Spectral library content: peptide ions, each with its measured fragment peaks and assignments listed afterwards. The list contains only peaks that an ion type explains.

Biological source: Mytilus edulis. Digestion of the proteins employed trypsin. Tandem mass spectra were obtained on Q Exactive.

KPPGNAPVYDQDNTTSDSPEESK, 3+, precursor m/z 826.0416
226.1546 10 b(2)
234.1453 13 y(2)
356.1465 18 int PEE
363.1848 14 y(3)
437.2137 18 int PPGNA
565.3055 30 b(6)
589.2813 76 y(5)
676.3120 53 y(6)
744.3908 16 b(8)-NH3
761.4371 84 b(8)
791.3452 53 y(7)
878.3664 100 y(8)
924.4884 57 b(9)
979.4181 56 y(9)
1039.5159 51 b(10)
1080.4663 49 y(10)
1194.5095 24 y(11)
1282.5951 17 b(12)
Posterior probability: 99%

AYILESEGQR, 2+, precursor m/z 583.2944
84.0444 6 immonium E-H2O
86.0963 80 immonium L/I
102.0546 5 immonium E
136.0749 61 immonium Y
158.0912 4 y(1)-NH3
175.1177 13 y(1)
186.0866 3 int GQ
199.1791 16 int IL-CO
207.1115 72 a(2)
215.1382 2 int LE-CO
227.1740 6 int IL
235.1062 66 b(2)
243.1318 4 int LE
249.1580 6 int YI-CO
277.1535 2 int YI
286.1481 3 y(2)-NH3
348.1890 16 b(3)
360.1973 20 y(3)
489.2385 7 y(4)
576.2700 47 y(5)
687.2996 11 y(6)-H2O
705.3121 70 y(6)
800.3840 2 y(7)-H2O
801.3720 4 y(7)-NH3
818.3954 100 y(7)
931.4774 43 y(8)
Posterior probability: 99%